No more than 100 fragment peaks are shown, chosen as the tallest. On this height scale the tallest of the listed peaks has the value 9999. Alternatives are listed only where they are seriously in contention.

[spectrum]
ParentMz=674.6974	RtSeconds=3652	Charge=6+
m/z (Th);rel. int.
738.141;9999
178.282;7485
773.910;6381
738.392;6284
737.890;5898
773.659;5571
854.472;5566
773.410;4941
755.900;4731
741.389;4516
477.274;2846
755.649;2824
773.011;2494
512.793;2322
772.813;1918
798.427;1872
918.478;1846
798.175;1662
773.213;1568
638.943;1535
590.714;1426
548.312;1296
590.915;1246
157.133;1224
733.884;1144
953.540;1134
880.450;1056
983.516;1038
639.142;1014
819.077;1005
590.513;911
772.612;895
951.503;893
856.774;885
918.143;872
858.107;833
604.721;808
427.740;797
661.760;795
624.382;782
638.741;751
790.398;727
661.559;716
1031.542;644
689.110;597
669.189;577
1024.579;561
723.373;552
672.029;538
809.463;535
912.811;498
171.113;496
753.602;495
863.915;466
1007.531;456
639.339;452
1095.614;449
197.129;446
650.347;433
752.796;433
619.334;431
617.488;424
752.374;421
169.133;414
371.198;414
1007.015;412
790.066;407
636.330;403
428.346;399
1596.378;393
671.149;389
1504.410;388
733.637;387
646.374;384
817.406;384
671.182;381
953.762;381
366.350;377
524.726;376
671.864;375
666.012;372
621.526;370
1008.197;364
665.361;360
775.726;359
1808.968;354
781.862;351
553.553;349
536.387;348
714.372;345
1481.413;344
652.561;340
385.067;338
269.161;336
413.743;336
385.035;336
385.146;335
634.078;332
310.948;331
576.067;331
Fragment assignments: a2 157.13; b5-H2O 2+ 269.16; b7 2+ 371.20; b8 2+ 427.74; b9 2+ 477.27; b10 2+ 512.79; b11 2+ 548.31; y12 2+ 619.33; y5 624.38; b13 2+ 646.37; prec-NH3 6+ 671.86; prec-NH3 6+ M+1 672.03; b7 741.39; y20 3+ 752.37; y21 3+ 790.07; y21 3+ M+1 790.40; y7 809.46; y22 3+ 819.08; b8 854.47; y23 3+ 856.77; y24 3+ 880.45; y25 3+ 918.14; y25 3+ M+1 918.48; b9 953.54; y27 3+ 983.52; b10 1024.58; b11 1095.61
Peptide call: AIVRDGEIVAAPVLALSLSFDHRM[Oxidation]IDGATAQNALNHIK
Estimated confidence: very likely
Competing matches: none
Mods: oxidation on M24
Error: -0.4 ppm
Bonds covered: 14 of 37
Observed mass: 4042.141 Da
Order taken from the database: A1-E7, P12-V13, S19-D26, G27-Q31, N32-A33, L34-K38

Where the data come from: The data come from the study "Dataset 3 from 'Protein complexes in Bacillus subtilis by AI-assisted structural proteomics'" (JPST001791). The biological material was derived from Bacillus subtilis subsp. subtilis str. 168. Sample details: strain: 168; material: cells, soluble proteome; treatment: in-cell crosslinking with DSSO; extract: crosslinked peptides enriched by cation exchange and size exclusion chromatography. Digestion: trypsin. Tandem mass spectra were obtained on Orbitrap Fusion Lumos.